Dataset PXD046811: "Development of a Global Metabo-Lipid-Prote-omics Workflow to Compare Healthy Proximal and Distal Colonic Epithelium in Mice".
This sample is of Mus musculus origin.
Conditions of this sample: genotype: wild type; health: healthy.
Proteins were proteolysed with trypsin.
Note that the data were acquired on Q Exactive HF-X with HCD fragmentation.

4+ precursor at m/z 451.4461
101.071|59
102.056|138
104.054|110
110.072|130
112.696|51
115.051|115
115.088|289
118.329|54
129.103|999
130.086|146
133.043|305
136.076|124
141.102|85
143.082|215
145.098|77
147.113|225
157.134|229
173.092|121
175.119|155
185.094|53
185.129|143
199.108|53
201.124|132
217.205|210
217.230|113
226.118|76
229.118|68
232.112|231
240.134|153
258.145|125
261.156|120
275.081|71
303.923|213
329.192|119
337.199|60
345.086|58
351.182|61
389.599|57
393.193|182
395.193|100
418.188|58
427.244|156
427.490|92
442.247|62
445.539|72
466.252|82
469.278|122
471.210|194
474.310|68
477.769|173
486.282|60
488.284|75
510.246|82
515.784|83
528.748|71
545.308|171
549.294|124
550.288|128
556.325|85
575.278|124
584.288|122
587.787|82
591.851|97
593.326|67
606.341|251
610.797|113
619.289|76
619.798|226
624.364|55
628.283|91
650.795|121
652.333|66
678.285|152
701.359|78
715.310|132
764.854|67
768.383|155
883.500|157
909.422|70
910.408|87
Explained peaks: {"147.113": "y1", "261.156": "y2", "768.383": "y6", "650.795": "y10++", "715.310": "y11++", "764.854": "y12++", "115.051": "b2", "275.081": "b3", "129.103": "y1-H2O", "130.086": "y1-NH3", "102.056": "immonium E", "110.072": "immonium H", "133.043": "immonium C(cam)"}
Call: GGC(+57.02)VEEDKC(+57.02)PC(+57.02)IHNK 90%
Chemical formula: C71H115N23O26S3 | Calculated monoisotopic mass: 1801.7546 Da | Bonds covered: 7 of 14 | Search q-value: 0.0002 | Protein match: Mucin-2 (Muc2, Q80Z19) | Taxon: Mus musculus | Residues whose order the peaks leave open: E6-C9, P10-H13